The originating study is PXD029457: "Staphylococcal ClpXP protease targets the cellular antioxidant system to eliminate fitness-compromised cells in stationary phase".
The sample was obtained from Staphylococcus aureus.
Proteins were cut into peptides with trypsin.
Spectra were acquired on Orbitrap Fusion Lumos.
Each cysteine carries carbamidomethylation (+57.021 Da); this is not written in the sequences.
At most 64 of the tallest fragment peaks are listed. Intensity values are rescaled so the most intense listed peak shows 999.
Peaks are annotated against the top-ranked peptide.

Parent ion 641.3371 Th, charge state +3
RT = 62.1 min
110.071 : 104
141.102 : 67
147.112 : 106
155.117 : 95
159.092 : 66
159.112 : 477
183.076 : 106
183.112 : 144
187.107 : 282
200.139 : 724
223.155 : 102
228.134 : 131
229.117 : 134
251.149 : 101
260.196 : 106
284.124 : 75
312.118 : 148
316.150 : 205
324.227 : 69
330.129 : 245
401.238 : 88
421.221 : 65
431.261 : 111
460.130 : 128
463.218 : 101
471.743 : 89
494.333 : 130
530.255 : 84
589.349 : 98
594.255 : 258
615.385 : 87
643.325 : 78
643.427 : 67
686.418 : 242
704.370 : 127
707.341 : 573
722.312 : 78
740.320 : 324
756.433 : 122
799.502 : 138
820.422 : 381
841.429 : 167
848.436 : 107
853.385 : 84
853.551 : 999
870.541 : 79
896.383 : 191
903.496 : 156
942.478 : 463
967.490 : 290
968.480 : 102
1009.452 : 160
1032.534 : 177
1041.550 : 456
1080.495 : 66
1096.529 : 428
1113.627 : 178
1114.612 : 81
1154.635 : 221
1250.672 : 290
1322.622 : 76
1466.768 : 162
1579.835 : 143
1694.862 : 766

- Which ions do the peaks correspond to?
  147.112 [y1]; 260.196 [y2]; 615.385 [y5]; 686.418 [y6]; 799.502 [y7]; 870.541 [y8]; 1113.627 [y10]; 1250.672 [y11]; 1466.768 [y13]; 1579.835 [y14]; 1694.862 [y15]; 228.134 [b2]; 200.139 [a2]; 316.150 [int(DLS)]; 110.071 [imm H]

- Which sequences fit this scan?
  {"NIDLSEHDQAIANQILK": "99%"}

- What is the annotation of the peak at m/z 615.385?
  The peak at m/z 615.385 is the ion y5, which here means the last 5 residues (NQILK), charge 1+.

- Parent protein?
  UvrABC system protein A (uvrA, A0A1S6BNP7), residues 445 to 461.